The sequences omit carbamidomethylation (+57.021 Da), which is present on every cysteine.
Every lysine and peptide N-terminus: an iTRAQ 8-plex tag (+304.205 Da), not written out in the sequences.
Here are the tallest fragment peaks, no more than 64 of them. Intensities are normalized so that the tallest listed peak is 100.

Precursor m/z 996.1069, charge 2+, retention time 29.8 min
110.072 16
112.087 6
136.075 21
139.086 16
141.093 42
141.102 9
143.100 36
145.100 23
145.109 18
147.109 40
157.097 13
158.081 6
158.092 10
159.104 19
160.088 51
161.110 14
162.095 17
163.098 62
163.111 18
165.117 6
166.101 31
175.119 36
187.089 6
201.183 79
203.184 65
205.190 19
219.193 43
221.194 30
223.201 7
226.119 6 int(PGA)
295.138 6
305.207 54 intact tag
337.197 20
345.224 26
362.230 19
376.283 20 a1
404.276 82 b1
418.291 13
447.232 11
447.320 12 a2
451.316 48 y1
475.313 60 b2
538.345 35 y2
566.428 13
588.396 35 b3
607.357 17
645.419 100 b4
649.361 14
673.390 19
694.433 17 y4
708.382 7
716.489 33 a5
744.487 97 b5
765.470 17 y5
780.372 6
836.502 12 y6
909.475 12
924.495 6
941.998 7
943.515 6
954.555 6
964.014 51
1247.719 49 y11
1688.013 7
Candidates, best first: {"VALGVPGASVAAGVSK": "very high"}
PTMs: only the fixed ones; Share of listed intensity explained: 40%; Bond coverage: 10 of 15; Protein match: Phycocyanin beta subunit (cpcB1, B0JHB5)

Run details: In terms of species, the sample is from Microcystis aeruginosa. The study asks how phosphorus limitation changes the proteome of the bloom-forming cyanobacterium Microcystis aeruginosa FACHB-905 and its microcystin production. Cultures were grown for 7 days at 5.4, 0.054 or 0 mg/L phosphorus, and biological replicates were combined in one 8-plex iTRAQ experiment. The runs are the 15 SCX fractions of that single labelled mixture. Proteolytic enzyme: trypsin. Instrument used: Q Exactive HF. Fragmentation used: HCD.